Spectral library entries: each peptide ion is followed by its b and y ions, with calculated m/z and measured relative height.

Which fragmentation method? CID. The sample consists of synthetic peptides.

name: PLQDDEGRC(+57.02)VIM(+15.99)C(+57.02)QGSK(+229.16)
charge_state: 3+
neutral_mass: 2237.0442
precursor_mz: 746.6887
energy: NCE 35
peaks:
  1283.605: 13  # b11
  1170.521: 16  # b10
  1071.452: 3  # b9
  1071.003: 3  # y16^2
  1068.538: 3  # y7
  1014.461: 42  # y15^2
  955.454: 16  # y6
  950.432: 32  # y14^2
  931.895: 13  # b16^2
  911.422: 6  # b8
  892.918: 13  # y13^2
  859.868: 35  # b14^2
  835.405: 16  # y12^2
  808.418: 23  # y5
  795.839: 13  # b13^2
  770.883: 19  # y11^2
  755.321: 3  # b7
  715.824: 100  # b12^2
  698.299: 23  # b6
  664.322: 6  # y9^2
  648.388: 23  # y4
  642.306: 23  # b11^2
  585.764: 13  # b10^2
  569.257: 13  # b5
  536.230: 10  # b9^2
  534.773: 10  # y7^2
  520.329: 68  # y3
  478.231: 13  # y6^2
  463.308: 13  # y2
  456.215: 3  # b8^2
  454.230: 6  # b4
  404.713: 10  # y5^2
  376.276: 19  # y1
  339.203: 6  # b3
  232.158: 3  # y2^2

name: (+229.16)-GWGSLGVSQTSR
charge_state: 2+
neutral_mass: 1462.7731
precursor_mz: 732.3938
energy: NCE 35
peaks:
  1289.669: 21  # b11
  1202.637: 18  # b10
  1177.596: 34  # y11
  1101.589: 27  # b9
  991.517: 95  # y10
  973.530: 45  # b8
  934.495: 36  # y9
  886.498: 99  # b7
  847.463: 31  # y8
  787.430: 100  # b6
  677.358: 26  # y6
  617.324: 73  # b4
  589.302: 14  # y11^2
  578.289: 32  # y5
  530.292: 27  # b3
  491.257: 8  # y4
  473.271: 43  # b2
  467.751: 1  # y9^2
  367.693: 3  # y7^2
  363.199: 4  # y3
  287.192: 29  # b1
  262.151: 4  # y2

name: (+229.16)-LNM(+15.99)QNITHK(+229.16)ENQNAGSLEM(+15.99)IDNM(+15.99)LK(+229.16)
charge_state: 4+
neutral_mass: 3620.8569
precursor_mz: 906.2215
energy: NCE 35
peaks:
  1493.742: 2  # b22^2
  1454.743: 1  # y10
  1436.720: 8  # b21^2
  1379.207: 8  # b20^2
  1367.711: 1  # y9
  1332.180: 1  # y19^2
  1322.665: 11  # b19^2
  1281.656: 4  # y18^2
  1254.627: 6  # y8
  1249.147: 16  # b18^2
  1184.626: 10  # b17^2
  1128.084: 3  # b16^2
  1125.585: 6  # y7
  1093.877: 1  # y24^3
  1084.568: 24  # b15^2
  1082.870: 68  # b24^3
  1060.566: 2  # b7
  1056.057: 13  # b14^2
  1045.175: 71  # b23^3
  1034.498: 2  # y16^2
  1020.538: 5  # b13^2
  996.164: 41  # b22^3
  978.549: 9  # y6
  969.977: 1  # y15^2
  964.165: 1  # y21^3
  963.517: 7  # b12^2
  959.518: 9  # b6
  958.149: 54  # b21^3
  919.807: 42  # b20^3
  888.456: 9  # y19^3
  882.112: 100  # b19^3
  865.465: 39  # y5
  854.773: 8  # y18^3
  848.926: 7  # y13^2
  846.434: 3  # b5
  842.466: 6  # b10^2
  833.101: 59  # b18^3
  790.086: 15  # b17^3
  777.945: 4  # b9^2
  756.386: 2  # y11^2
  752.392: 8  # b16^3
  750.438: 19  # y4
  732.391: 1  # b4
  727.875: 1  # y10^2
  723.381: 5  # b15^3
  704.374: 9  # b14^3
  684.359: 2  # y9^2
  680.695: 3  # b13^3
  642.680: 2  # b12^3
  636.395: 9  # y3
  627.817: 3  # y8^2
  599.994: 1  # b11^3
  599.316: 1  # b8^2
  563.296: 4  # y7^2
  561.980: 2  # b10^3
  489.360: 31  # y2
  433.236: 2  # y5^2
  376.276: 28  # y1
  375.723: 4  # y4^2

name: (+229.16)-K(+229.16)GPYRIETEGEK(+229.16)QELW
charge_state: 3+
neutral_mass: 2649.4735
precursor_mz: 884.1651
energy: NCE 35
peaks:
  1590.821: 2  # y11
  1532.884: 1  # b9
  1348.695: 10  # y9
  1302.793: 2  # b7
  1247.647: 100  # y8
  1223.699: 13  # b15^2
  1173.751: 1  # b6
  1167.157: 3  # b14^2
  1118.604: 18  # y7
  1102.636: 2  # b13^2
  1061.583: 2  # y6
  1038.606: 6  # b12^2
  1032.534: 18  # y15^2
  1004.023: 6  # y14^2
  955.497: 1  # y13^2
  932.540: 13  # y5
  904.566: 1  # b4
  873.965: 4  # y12^2
  859.978: 27  # b11^2
  795.914: 10  # y11^2
  766.945: 36  # b9^2
  741.502: 2  # b3
  739.372: 1  # y10^2
  702.424: 6  # b8^2
  674.851: 7  # y9^2
  651.900: 17  # b7^2
  644.450: 4  # b2
  587.428: 16  # b1
  559.806: 3  # y7^2
  530.837: 9  # b5^2
  452.786: 1  # b4^2

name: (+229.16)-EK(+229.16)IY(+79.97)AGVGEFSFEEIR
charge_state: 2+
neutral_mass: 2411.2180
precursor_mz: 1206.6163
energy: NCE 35
peaks:
  1995.987: 5  # b13
  1866.944: 1  # b12
  1696.762: 10  # y14
  1632.844: 8  # b10
  1583.678: 16  # y13
  1485.776: 26  # b9
  1356.733: 7  # b8
  1340.648: 11  # y12
  1299.711: 15  # b7
  1269.611: 15  # y11
  1212.589: 5  # y10
  1143.622: 100  # b5
  1119.560: 26  # b15^2
  1113.521: 35  # y9
  1072.584: 19  # b4
  1063.018: 5  # b14^2
  1056.500: 5  # y8
  1027.514: 42  # y15^2
  998.497: 6  # b13^2
  933.976: 3  # b12^2
  927.457: 38  # y7
  860.442: 5  # b11^2
  848.885: 3  # y14^2
  829.555: 25  # b3
  816.926: 3  # b10^2
  792.343: 3  # y13^2
  780.389: 18  # y6
  743.391: 6  # b9^2
  716.471: 26  # b2
  693.357: 8  # y5
  678.870: 1  # b8^2
  670.828: 1  # y12^2
  635.309: 2  # y11^2
  606.798: 1  # y10^2
  557.264: 2  # y9^2
  546.288: 7  # y4
  417.246: 8  # y3
  359.213: 4  # b1

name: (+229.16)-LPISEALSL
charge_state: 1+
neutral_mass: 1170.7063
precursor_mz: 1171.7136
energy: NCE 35
peaks:
  1040.619: 60  # b8
  953.587: 100  # b7
  840.503: 70  # b6
  829.467: 23  # y8
  769.466: 38  # b5
  640.423: 9  # b4
  553.391: 11  # b3
  440.307: 2  # b2
  343.254: 6  # b1

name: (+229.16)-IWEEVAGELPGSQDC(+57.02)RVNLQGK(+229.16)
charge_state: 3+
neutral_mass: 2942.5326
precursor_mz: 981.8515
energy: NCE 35
peaks:
  1800.959: 3  # y14
  1740.864: 27  # b14
  1687.875: 11  # y13
  1590.822: 3  # y12
  1533.801: 5  # y11
  1497.779: 3  # b12
  1446.768: 2  # y10
  1318.710: 3  # y9
  1301.150: 100  # y21^2
  1284.639: 11  # b21^2
  1256.672: 53  # b9
  1256.129: 8  # b20^2
  1208.110: 23  # y20^2
  1203.683: 17  # y8
  1192.099: 3  # b19^2
  1143.588: 69  # b8
  1135.557: 12  # b18^2
  1079.068: 33  # y18^2
  1043.652: 6  # y7
  1029.534: 42  # y17^2
  1029.002: 6  # b16^2
  1014.546: 12  # b7
  994.015: 34  # y16^2
  965.504: 16  # y15^2
  957.524: 38  # b6
  900.983: 67  # y14^2
  887.551: 27  # y6
  886.487: 44  # b5
  844.441: 48  # y13^2
  795.915: 22  # y12^2
  788.483: 22  # y5
  787.419: 36  # b4
  767.404: 5  # y11^2
  723.888: 6  # y10^2
  674.440: 3  # y4
  659.859: 8  # y9^2
  658.376: 14  # b3
  602.345: 83  # y8^2
  561.356: 38  # y3
  529.334: 9  # b2
  433.297: 11  # y2
  376.276: 14  # y1
  343.254: 8  # b1